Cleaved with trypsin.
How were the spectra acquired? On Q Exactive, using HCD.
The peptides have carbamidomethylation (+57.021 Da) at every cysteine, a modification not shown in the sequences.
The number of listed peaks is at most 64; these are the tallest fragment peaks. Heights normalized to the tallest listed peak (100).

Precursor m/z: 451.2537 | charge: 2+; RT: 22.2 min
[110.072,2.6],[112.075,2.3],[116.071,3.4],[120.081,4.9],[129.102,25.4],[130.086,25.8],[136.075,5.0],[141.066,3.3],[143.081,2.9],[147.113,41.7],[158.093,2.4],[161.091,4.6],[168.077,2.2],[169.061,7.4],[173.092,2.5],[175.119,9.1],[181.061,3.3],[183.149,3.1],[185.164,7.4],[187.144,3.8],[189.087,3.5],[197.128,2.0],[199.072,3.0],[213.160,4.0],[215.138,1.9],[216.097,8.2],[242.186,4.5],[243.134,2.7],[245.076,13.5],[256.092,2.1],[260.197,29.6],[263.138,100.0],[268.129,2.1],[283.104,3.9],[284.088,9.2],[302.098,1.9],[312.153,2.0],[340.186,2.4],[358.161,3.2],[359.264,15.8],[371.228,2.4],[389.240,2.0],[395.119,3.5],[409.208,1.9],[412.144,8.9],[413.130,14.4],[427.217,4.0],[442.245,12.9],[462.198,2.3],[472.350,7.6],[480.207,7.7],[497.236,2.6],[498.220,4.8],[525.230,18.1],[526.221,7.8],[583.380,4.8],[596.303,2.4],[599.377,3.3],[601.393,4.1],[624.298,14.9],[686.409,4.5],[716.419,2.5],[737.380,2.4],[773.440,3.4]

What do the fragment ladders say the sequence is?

A precursor at m/z 451.2537 with charge 2+ means a neutral mass of 900.493 Da.

y ions read from the C-terminal end; the starting point is water plus a proton (19.018):
y1 147.113: +128.095 = K
y2 260.197: +113.084 = L/I
y3 359.264: +99.067 = V
y4 472.350: +113.086 = L/I
y5 601.393: +129.043 = E
y6 716.419: +115.026 = D
y7 773.440: +57.021 = G
Last y -> MH+ (whole peptide): 128.06 = Q

Answer: the peptide is QGDEIVLK, with calculated mass 900.492 Da. The mass differences alone cannot distinguish L from I.

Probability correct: 99%
Annotation: 147.113 y1 | 260.197 y2 | 359.264 y3 | 472.350 y4 | 601.393 y5 | 716.419 y6 | 773.440 y7 | 129.102 y1-H2O | 130.086 y1-NH3 | 242.186 y2-H2O | 583.380 y5-H2O | 168.077 b2-H2O | 169.061 b2-NH3 | 283.104 b3-H2O | 284.088 b3-NH3 | 412.144 b4-H2O | 413.130 b4-NH3 | 525.230 b5-H2O | 624.298 b6-H2O | 737.380 b7-H2O | 158.093 a2 | 442.245 parent-H2O++ | 185.164 IV-CO internal | 213.160 IV internal | 215.138 EI-CO internal | 243.134 EI internal | 245.076 DE internal | 302.098 GDE internal | 358.161 DEI internal